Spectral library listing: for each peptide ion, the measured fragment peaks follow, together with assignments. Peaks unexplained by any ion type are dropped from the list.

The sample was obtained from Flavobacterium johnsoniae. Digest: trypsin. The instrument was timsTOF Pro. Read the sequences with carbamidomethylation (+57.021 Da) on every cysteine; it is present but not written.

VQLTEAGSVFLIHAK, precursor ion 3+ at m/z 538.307
355.204 28 y3
468.292 11 y4
512.800 7 y10-H2O++
581.382 33 y5
586.324 7 y11++
625.318 7 b6-NH3
728.449 100 y6
827.525 8 y7
971.568 43 y9
1042.612 7 y10
1272.692 45 y12
Chance of being right: 99%

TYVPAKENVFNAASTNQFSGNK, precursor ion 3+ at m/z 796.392
237.120 6 a2
265.118 20 b2
364.190 12 b3
405.209 8 y4
619.795 4 y12++
680.344 8 y6
737.872 3 b14-H2O++
772.378 3 b7-NH3
790.717 2 prec-NH3+++
794.381 9 y7
895.429 7 y8
982.458 30 y9
1002.520 5 b9
1012.500 7 y19++
1035.486 3 b19++
1053.504 26 y10
1062.025 14 y20++
1124.534 9 y11
1149.610 4 b10
1238.563 6 y12
1263.648 16 b11
1334.671 20 b12
1405.720 15 b13
2023.980 100 y19
2387.180 12 prec
Chance of being right: 99%

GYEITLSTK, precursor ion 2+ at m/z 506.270
335.189 7 y3
430.268 88 y4-H2O
448.276 15 y4
549.322 38 y5
662.410 86 y6
773.449 19 y7-H2O
791.445 100 y7
954.526 10 y8
Chance of being right: 99%

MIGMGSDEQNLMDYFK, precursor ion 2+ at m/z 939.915
217.134 7 a2
302.156 3 b3
457.241 4 y3
490.215 3 b5
572.272 9 y4
692.281 2 b7
703.302 11 y5
816.395 3 y6
817.851 4 y14++
874.378 6 y15++
930.449 5 y7
1058.508 2 y8
1063.420 2 b10
1302.572 2 y10
1303.575 2 y10 isotope
1616.678 2 y14-H2O
1878.806 100 prec
Chance of being right: 99%